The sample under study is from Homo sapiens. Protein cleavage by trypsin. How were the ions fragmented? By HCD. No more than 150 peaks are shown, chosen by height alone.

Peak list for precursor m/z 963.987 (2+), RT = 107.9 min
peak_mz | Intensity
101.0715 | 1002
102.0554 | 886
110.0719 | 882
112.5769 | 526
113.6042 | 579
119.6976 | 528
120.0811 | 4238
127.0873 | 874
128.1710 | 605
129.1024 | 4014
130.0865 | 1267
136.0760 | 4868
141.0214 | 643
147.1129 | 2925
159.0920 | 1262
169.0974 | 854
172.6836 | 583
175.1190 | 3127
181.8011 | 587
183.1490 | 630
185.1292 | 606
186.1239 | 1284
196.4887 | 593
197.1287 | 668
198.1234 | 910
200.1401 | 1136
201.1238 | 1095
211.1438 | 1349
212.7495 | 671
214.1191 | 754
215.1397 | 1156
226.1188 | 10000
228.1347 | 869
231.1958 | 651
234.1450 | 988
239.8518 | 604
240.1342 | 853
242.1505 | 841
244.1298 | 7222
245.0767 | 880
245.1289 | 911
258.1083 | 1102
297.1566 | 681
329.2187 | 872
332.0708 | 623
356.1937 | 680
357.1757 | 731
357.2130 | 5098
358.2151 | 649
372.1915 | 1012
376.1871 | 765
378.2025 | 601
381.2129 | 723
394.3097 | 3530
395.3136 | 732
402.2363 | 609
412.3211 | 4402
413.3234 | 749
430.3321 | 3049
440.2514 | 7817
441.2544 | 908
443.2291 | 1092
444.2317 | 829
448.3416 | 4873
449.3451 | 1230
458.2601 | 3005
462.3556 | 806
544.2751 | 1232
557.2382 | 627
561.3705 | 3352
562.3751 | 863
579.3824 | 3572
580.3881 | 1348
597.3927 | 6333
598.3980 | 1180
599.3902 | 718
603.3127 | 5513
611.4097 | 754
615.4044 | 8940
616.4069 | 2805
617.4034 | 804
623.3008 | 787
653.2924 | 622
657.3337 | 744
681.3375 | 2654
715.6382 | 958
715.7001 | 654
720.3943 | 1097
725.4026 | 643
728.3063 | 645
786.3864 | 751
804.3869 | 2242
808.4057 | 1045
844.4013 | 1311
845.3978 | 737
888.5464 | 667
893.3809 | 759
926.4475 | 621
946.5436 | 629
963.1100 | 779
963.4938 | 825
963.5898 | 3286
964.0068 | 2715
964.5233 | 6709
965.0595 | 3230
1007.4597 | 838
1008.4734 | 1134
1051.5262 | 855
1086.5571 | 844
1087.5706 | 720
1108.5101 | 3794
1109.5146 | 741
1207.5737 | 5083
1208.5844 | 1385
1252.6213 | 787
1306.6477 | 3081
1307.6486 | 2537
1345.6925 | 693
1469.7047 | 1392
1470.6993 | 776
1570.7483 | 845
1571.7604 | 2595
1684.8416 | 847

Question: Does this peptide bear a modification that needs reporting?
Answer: Yes. Reportable: carbamylation on the N-terminus.

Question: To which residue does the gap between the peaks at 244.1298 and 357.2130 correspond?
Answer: A gap of 113.0832 fits leucine or isoleucine (L/I), residue mass 113.0841.

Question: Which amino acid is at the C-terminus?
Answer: K = lysine.

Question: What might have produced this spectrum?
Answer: [Carbamyl]-SIITYVVTYYHYFSK 99%

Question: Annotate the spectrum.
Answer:
| m/z | ion |
|---|---|
| 110.0719 | immonium H |
| 120.0811 | immonium F |
| 129.1024 | y1-H2O |
| 130.0865 | y1-NH3 |
| 136.0760 | immonium Y |
| 147.1129 | y1 |
| 197.1287 | IT-H2O internal |
| 201.1238 | VT internal |
| 215.1397 | IT internal |
| 226.1188 | b2-H2O |
| 234.1450 | y2 |
| 244.1298 | b2 |
| 329.2187 | a3 |
| 357.2130 | b3 |
| 358.2151 | b3 13C |
| 378.2025 | ITY internal |
| 381.2129 | y3 |
| 440.2514 | b4-H2O |
| 441.2544 | b4-H2O 13C |
| 458.2601 | b4 |
| 544.2751 | y4 |
| 603.3127 | b5-H2O |
| 681.3375 | y5 |
| 720.3943 | b6 |
| 844.4013 | y6 |
| 845.3978 | y6 13C |
| 1007.4597 | y7 |
| 1108.5101 | y8 |
| 1109.5146 | y8 13C |
| 1207.5737 | y9 |
| 1208.5844 | y9 13C |
| 1306.6477 | y10 |
| 1307.6486 | y10 13C |
| 1469.7047 | y11 |
| 1470.6993 | y11 13C |
| 1570.7483 | y12 |

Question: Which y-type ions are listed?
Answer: y1, y2, y3, y4, y5, y6, y7, y8, y9, y10, y11 and y12.

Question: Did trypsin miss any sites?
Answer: No missed sites.

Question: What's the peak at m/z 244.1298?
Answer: What appears at m/z 244.1298 is b2, namely the first 2 residues (SI), charge 1+.